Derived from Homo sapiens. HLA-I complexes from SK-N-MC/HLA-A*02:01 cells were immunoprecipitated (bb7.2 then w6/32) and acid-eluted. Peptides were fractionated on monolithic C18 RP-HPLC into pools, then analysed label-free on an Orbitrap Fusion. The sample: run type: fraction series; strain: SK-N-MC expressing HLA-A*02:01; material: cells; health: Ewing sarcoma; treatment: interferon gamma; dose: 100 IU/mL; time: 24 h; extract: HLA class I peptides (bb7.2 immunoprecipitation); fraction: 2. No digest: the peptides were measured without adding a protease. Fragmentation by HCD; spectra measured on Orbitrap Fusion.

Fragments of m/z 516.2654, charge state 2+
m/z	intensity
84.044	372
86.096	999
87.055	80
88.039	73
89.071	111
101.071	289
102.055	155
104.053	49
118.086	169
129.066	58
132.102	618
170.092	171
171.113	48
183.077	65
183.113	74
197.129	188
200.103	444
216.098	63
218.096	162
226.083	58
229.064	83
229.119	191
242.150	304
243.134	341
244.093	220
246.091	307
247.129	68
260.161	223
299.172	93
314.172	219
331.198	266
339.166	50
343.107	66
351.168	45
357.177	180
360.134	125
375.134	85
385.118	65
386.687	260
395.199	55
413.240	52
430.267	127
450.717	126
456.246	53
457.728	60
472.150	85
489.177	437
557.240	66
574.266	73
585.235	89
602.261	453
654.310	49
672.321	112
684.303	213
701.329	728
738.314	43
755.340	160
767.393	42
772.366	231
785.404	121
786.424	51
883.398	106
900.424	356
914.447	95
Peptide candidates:
* NMNEIVAQI (prob. 99%)
Modifications: none | Chemical formula: C43H74N12O15S | Calculated monoisotopic mass: 1030.5117 Da | Precursor error: +4.4 ppm | Source protein: AP-3 complex subunit sigma-2 (AP3S2, P59780) | Stretches of unproven order: N1-M2
Fragment annotation: 84.04 (imm E-H2O), 86.10 (imm L/I), 87.06 (a1), 101.07 (imm Q), 102.06 (imm E), 104.05 (imm M), 132.10 (y1), 171.11 (VA internal), 200.10 (AQ internal), 216.10 (NE-CO internal), 218.10 (a2), 226.08 (NE-H2O internal), 229.06 (b2-NH3), 242.15 (y2-H2O), 243.13 (y2-NH3), 244.09 (NE internal), 246.09 (b2), 260.16 (y2), 299.17 (VAQ internal), 314.17 (y3-NH3), 331.20 (y3), 339.17 (NEI-H2O internal), 343.11 (b3-NH3), 357.18 (NEI internal), 360.13 (b3), 375.13 (MNE internal), 413.24 (y4-NH3), 430.27 (y4), 456.25 (NEIV internal), 472.15 (b4-NH3), 489.18 (b4), 574.27 (a5), 585.24 (b5-NH3), 602.26 (b5), 684.30 (b6-NH3), 701.33 (b6), 755.34 (b7-NH3), 772.37 (b7), 883.40 (b8-NH3), 900.42 (b8)